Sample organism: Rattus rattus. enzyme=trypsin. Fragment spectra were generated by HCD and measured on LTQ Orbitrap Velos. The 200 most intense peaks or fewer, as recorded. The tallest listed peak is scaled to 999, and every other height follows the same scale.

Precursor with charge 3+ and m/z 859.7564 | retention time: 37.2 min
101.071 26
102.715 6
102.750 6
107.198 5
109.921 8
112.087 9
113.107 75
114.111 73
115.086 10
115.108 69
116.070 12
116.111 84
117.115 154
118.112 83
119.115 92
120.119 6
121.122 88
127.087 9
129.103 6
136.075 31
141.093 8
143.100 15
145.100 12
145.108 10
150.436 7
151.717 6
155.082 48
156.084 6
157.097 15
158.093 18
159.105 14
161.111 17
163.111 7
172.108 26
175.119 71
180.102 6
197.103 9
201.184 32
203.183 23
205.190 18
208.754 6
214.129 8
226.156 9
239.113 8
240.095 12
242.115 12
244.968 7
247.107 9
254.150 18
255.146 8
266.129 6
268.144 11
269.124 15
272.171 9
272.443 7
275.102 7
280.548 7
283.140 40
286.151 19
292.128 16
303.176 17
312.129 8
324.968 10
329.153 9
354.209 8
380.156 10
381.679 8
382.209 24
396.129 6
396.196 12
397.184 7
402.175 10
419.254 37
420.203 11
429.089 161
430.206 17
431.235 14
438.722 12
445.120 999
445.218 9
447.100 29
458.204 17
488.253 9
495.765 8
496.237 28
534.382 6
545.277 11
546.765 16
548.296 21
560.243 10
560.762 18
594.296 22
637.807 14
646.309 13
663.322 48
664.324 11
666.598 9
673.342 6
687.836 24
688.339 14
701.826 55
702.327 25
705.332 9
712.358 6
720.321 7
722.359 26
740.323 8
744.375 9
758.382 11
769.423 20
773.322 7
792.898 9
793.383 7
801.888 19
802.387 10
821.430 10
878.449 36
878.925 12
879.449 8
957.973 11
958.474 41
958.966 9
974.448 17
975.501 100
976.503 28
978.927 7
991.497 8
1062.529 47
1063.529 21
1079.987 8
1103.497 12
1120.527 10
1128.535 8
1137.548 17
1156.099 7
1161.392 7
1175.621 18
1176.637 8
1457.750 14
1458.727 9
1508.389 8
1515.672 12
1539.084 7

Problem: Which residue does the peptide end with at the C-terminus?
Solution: That is arginine (R).

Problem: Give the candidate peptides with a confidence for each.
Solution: (itraq8)-NEDGRDEPGQLSPGVQYQQR, 99%

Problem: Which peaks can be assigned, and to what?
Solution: 117.115 is reporter, 975.501 is y8, 119.115 is reporter, 121.122 is reporter, 116.111 is reporter, 118.112 is reporter, 113.107 is reporter, 114.111 is reporter, 175.119 is y1, 115.108 is reporter, 701.826 is b10^2+, 663.322 is b3, 1062.529 is y9, 958.474 is y8-17, 283.140 is int. PGQ, 419.254 is b1, 878.449 is y7, 136.075 is imm Y, 496.237 is b6^2+, 976.503 is y8 iso1, 722.359 is y5, 101.071 is imm Q, 702.327 is b10^2+ iso1, 382.209 is int. PGVQ, 594.296 is y4, 548.296 is b2, 1063.529 is y9 iso1, 286.151 is y2-17, 801.888 is b12^2+, 158.093 is y1-17, 560.762 is b7^2+, 254.150 is int. PGV, 1175.621 is y10, 458.204 is int. EDGR, 974.448 is b6-17, 303.176 is y2, 430.206 is b5-17^2+, 1457.750 is y13, 637.807 is b9^2+, 431.235 is y3, 646.309 is b3-17, 242.115 is int. SPG, 1103.497 is b7-17, 438.722 is b5^2+, 878.925 is b14^2+, 957.973 is y17^2+, 664.324 is b3 iso1, 758.382 is b11^2+, 545.277 is int. PGVQY, 802.387 is b12^2+ iso1, 1120.527 is b7, 821.430 is y6, 112.087 is imm R-17, 488.253 is y8^2+, 705.332 is y5-17, 329.153 is int. DGR, 879.449 is y7 iso1, 1079.987 is y19^2+, 1176.637 is y10 iso1, 793.383 is b12-17^2+, 120.119 is reporter